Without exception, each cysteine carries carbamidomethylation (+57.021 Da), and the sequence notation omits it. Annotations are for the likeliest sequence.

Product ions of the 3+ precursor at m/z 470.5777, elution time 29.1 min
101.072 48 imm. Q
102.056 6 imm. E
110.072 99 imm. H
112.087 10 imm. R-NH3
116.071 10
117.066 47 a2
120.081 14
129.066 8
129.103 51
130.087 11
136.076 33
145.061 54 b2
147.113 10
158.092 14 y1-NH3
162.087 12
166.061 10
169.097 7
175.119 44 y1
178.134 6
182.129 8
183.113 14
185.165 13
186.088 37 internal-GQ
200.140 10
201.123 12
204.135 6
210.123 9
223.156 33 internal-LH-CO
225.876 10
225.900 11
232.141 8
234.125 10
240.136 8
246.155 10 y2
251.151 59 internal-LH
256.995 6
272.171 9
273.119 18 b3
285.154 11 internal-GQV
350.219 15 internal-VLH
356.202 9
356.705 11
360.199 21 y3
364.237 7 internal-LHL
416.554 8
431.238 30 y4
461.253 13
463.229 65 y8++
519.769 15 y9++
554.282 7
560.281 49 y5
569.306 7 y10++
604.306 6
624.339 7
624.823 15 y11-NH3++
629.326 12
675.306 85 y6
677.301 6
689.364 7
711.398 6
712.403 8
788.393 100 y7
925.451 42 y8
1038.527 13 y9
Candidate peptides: {"SGQVLHLDEANAR": "confident"}
Modifications: none
Formula: C58H96N20O21
Calculated mass: 1408.7059 Da
Error: +3.8 ppm
Share of listed intensity explained: 70%
Bonds covered: 11 of 12
Measured neutral mass: 1408.711 Da

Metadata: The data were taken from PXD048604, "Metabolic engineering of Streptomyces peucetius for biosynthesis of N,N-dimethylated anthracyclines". Source species: Streptomyces peucetius subsp. caesius. Proteolytic enzyme: trypsin. MS instrument: Q Exactive HF | fragmentation: HCD.